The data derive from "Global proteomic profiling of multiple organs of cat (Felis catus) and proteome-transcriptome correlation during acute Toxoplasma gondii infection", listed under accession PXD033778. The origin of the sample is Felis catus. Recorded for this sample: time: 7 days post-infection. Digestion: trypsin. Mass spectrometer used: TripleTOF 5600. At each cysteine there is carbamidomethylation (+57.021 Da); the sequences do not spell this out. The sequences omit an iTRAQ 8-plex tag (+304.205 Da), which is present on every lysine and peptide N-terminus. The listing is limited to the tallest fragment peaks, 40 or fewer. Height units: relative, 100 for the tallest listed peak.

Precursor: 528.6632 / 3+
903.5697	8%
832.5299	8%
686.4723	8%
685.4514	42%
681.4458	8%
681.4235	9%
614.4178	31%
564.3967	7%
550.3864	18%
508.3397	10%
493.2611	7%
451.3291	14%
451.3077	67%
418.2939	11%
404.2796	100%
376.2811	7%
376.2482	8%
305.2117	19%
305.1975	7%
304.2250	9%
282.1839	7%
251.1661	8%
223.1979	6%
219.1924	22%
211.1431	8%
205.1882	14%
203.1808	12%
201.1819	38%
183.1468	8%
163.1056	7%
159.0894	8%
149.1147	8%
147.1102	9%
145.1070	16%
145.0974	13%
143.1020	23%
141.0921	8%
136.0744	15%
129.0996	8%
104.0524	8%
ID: VPLAFAMVK (prob. 99%)
Elemental formula: C61[13C]14H126N16[15N]2O16S; Calculated monoisotopic mass: 1582.9730 Da; Backbone bonds with an ion: 6 of 8; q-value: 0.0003; From protein: UTP20 small subunit processome component (UTP20, A0ABI7Y5Z4); Precursor neutral mass: 1582.968 Da; Order not fixed by the main ion series: P2-L3, V8-K9
Ions assigned:
immonium M: 104.0524
whole tag: 305.2117
a1: 376.2811
b1: 404.2796
y2: 550.3864
b3: 614.4178
y3: 681.4235
b4: 685.4514
b5: 832.5299
b6: 903.5697